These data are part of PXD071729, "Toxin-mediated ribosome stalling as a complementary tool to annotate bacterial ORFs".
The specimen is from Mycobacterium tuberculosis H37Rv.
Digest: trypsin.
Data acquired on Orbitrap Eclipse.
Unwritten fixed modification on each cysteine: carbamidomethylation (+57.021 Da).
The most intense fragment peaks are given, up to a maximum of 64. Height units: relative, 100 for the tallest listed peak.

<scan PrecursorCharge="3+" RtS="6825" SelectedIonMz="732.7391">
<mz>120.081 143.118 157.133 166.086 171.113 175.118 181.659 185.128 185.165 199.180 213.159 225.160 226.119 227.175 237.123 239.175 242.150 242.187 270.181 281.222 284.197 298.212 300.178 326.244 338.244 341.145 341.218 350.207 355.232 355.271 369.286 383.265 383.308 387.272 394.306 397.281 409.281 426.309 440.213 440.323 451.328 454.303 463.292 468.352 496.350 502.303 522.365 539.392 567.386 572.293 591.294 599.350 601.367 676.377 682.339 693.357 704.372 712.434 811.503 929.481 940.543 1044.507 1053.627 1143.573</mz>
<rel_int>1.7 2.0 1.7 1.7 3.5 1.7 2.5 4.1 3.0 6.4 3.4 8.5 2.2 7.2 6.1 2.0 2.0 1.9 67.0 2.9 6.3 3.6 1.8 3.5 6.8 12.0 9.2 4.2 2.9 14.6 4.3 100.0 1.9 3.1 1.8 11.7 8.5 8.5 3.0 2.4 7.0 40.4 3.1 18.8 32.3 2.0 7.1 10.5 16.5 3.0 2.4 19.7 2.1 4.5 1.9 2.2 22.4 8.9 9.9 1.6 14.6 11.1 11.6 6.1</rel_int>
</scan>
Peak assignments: y1+ +R = 175.118; y3+ +VL = 387.272; y4+ +D = 502.303; y5+ +P = 599.350; y5++ = 300.178; y6+ +I = 712.434; y7+ +V = 811.503; y8+ +E = 940.543; y9+ +I = 1053.627; b5+ = 591.294; b6+ +I = 704.372; b8+ +PQ = 929.481; b9+ +D = 1044.507; b10+ +V = 1143.573; b10++ = 572.293; b12++ +IE = 693.357; a6+ = 676.377; int PQD = 341.145; int PQDV = 440.213; int PQDVIE = 682.339
Best candidate: GRDYVIPQDVIEVIPDVLR
Confidence: 99%
PTMs: none; Elemental formula: C99H162N26O30; Theoretical neutral mass: 2195.1950 Da; Error: +0.2 ppm; Species: Mycobacterium tuberculosis; Measured neutral mass: 2195.195 Da; Order not shown by the fragments: G1-V5, P7-Q8, V17-L18